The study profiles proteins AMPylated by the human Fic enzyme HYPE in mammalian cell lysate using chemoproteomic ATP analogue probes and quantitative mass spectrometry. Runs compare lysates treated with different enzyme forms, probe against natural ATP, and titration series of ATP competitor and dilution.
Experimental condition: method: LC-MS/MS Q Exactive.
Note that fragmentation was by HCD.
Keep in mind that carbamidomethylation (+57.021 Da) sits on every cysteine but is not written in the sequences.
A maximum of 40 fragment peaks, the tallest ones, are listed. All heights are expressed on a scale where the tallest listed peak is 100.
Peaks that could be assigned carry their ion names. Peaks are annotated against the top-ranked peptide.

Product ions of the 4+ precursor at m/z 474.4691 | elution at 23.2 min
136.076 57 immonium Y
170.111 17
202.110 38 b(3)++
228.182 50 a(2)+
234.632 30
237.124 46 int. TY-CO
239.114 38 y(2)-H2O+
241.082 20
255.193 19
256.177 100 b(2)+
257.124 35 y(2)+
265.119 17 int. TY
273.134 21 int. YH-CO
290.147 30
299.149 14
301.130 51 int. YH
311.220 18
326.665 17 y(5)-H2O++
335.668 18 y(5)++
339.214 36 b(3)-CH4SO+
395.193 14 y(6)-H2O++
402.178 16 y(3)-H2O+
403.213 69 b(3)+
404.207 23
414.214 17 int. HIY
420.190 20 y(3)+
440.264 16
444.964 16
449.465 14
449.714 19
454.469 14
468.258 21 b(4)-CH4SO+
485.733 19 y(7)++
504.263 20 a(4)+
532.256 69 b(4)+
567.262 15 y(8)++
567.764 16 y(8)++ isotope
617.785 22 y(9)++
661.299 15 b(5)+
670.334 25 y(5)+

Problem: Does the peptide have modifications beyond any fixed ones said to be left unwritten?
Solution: Yes. Reportable: oxidation on M3.

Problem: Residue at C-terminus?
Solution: Residue: threonine (T).

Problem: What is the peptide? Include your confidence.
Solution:
1. RVM[+15.9949]EETYYHHIYHT (very strong, 99%)

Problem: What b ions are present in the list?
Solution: b2, b3, b4 and b5.